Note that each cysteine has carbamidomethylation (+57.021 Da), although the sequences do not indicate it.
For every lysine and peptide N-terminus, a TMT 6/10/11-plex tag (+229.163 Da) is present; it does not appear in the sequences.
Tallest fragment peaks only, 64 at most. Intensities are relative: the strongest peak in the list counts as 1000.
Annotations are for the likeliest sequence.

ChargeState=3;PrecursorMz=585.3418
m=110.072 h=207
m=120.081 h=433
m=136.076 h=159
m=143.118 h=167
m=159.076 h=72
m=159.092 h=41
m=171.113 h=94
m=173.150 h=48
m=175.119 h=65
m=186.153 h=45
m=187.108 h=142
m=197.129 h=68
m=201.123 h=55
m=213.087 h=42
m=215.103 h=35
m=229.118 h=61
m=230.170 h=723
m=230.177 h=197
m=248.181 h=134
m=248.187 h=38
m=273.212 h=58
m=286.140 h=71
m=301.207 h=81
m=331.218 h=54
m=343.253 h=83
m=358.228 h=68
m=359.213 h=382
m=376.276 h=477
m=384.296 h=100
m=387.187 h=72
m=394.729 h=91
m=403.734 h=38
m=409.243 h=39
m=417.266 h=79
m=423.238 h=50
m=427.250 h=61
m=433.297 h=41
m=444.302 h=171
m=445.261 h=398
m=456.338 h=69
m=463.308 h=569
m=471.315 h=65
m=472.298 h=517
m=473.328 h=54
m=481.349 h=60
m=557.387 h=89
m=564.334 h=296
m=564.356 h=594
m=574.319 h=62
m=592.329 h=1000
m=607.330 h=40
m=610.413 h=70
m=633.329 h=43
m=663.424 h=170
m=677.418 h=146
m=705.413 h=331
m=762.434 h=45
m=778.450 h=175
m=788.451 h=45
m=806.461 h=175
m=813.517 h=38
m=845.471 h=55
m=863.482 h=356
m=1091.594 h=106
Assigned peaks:
* 376.28 = y1 +K
* 463.31 = y2 +S
* 564.36 = y3 +T
* 663.42 = y4 +V
* 778.45 = y5 +D
* 301.21 = b1 +A
* 358.23 = b2 +G
* 445.26 = b3 +S
* 592.33 = b4 +F
* 705.41 = b5 +I
* 806.46 = b6 +T
* 863.48 = b7 +G
* 1091.59 = b9 +ID
* 427.25 = b3-H2O
* 574.32 = b4-H2O
* 788.45 = b6-H2O
* 845.47 = b7-H2O
* 273.21 = a1
* 417.27 = a3
* 564.33 = a4
* 677.42 = a5
* 143.12 = GI-CO internal
* 159.08 = TG internal
* 171.11 = GI internal
* 187.11 = DV-CO internal
* 201.12 = VT internal
* 215.10 = DV internal
* 229.12 = ID internal
* 286.14 = GID internal
* 387.19 = TGID internal
* 120.08 = F immonium
* 230.17 = tag ion
Candidate: AGSFITGIDVTSK
Match confidence: 0.99
Could also be: nothing close
Mods: only the fixed ones | Elemental formula: C73[13C]8H134N16[15N]2O24 | Calculated mass: 1753.0027 Da | Precursor mass error: +0.5 ppm | Share of listed intensity explained: 69% | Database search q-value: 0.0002 | Neutral mass: 1753.004 Da | Residues whose order the peaks leave open: none

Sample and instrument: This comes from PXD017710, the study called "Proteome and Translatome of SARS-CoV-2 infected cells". The analysed material came from Homo sapiens. Recorded for this sample: run type: fraction series; material: cells; fraction: 6. Proteolysis: trypsin. Instrument and fragmentation method: Q Exactive HF, HCD.